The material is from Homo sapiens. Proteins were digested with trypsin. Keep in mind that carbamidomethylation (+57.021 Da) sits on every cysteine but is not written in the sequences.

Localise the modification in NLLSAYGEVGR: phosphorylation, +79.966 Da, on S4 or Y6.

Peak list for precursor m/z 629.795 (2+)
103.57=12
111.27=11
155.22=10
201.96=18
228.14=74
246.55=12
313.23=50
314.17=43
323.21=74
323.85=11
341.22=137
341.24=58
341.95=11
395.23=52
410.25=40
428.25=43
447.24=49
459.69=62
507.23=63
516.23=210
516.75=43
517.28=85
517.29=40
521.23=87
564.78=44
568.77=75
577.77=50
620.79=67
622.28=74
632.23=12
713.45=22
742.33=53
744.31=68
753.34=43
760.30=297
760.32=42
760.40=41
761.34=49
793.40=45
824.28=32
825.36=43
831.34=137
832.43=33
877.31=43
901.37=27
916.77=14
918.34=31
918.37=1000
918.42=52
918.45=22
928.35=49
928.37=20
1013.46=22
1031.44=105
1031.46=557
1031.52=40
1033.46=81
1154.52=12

The peptide is NLLSAY(+79.97)GEVGR; the site is Y6. A modification at Y6 accounts for b4 at 428.25, y6 at 760.30 and y7 at 831.34, whereas one at S4 does not.

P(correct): 99%
What each peak is:
- b3-H2O, 323.21
- b3, 341.22
- b4, 428.25
- y8^2+, 459.69
- y9-H2O^2+, 507.23
- y9^2+, 516.23
- y5, 517.28
- precursor-H2O^2+, 620.79
- b6, 742.33
- y6, 760.30
- y7, 831.34
- y8, 918.37
- b8, 928.37
- y9-H2O, 1013.46
- y9, 1031.46